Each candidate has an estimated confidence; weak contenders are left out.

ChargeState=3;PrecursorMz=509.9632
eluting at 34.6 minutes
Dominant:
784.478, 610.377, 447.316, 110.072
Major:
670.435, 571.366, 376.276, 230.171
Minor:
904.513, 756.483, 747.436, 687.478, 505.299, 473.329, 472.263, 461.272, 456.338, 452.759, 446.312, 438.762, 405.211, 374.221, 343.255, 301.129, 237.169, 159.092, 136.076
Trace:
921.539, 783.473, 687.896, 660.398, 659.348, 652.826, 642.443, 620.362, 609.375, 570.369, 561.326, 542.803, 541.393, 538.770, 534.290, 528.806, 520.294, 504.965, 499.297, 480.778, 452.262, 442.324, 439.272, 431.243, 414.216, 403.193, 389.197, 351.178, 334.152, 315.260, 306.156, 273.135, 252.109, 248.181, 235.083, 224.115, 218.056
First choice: [+229.1629]-IVVEAQDAQGLR - 90%
Modifications: a TMT 6/10/11-plex tag on the N-terminus
Formula: C63[13C]4H115N18[15N]O21
Monoisotopic mass: 1526.8619 Da
Precursor mass error: +3.8 ppm
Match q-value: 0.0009
From protein: Cadherin-5 (Cdh5, F1M7E5)
Location: 215-226
Protein's organism: Rattus norvegicus
Residues the ladder does not order: A5-Q6, D7-R12
Assigned peaks: 230.171 = cleaved tag, 315.260 = a1, 343.255 = b1, 442.324 = b2, 541.393 = b3, 642.443 = a4, 659.348 = y6, 670.435 = b4

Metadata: The sample was prepared from Rattus norvegicus. The study asks how gonadotropin-releasing hormone (GnRH) stimulation changes protein abundance and protein phosphorylation in the rat adenohypophysis, in relation to FSH synthesis and secretion. Male rats received a GnRH analog (gonadorelin) or served as negative controls, three pooled replicates per group. Samples were TMT-labelled, combined, fractionated by high-pH HPLC and analysed for the proteome and an IMAC-enriched phosphoproteome. Experimental condition: material: adenohypophysis; multiplexed conditions: negative control and GnRH (gonadorelin) treated. Proteins were proteolysed with trypsin. Instrument = Q Exactive HF; fragmentation = HCD.